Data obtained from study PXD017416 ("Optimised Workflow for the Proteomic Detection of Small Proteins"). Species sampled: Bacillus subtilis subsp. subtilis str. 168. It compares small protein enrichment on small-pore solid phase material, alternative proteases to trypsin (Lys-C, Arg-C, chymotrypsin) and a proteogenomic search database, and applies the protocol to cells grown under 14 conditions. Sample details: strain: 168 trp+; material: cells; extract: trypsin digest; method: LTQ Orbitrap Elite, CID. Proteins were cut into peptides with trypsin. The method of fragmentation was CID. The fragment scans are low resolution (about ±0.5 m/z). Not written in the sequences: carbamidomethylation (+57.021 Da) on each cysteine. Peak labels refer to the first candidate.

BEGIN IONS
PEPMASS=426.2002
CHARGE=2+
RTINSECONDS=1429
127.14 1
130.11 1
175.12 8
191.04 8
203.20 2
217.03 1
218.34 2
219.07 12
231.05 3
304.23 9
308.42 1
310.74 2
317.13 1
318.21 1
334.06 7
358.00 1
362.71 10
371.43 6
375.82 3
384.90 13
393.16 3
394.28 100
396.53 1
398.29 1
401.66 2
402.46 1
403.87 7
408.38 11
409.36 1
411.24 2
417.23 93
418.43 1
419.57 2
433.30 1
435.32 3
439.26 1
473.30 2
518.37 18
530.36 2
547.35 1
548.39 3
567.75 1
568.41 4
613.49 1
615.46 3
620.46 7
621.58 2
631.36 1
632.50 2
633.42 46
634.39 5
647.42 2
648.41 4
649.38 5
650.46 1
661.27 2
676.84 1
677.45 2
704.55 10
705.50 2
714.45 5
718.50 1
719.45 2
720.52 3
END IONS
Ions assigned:
175.12 → y1
304.23 → y2
518.37 → y4
633.42 → y5
704.55 → y6
219.07 → b2
334.06 → b3
435.32 → b4
548.39 → b5
677.45 → b6
191.04 → a2
649.38 → a6
634.39 → y5 M+1
705.50 → y6 M+1
Proposed peptides:
- M(+15.99)ADTLER, 99%
Modifications: oxidation on M1
Molecular formula: C33H58N10O14S
Precursor error: +0.4 ppm
Share of listed intensity explained: 30%
Cleavages seen: 6 of 6
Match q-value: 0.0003
Protein: Acyl carrier protein (acpA, P80643)
Taxon: Bacillus subtilis
Residues the ladder does not order: none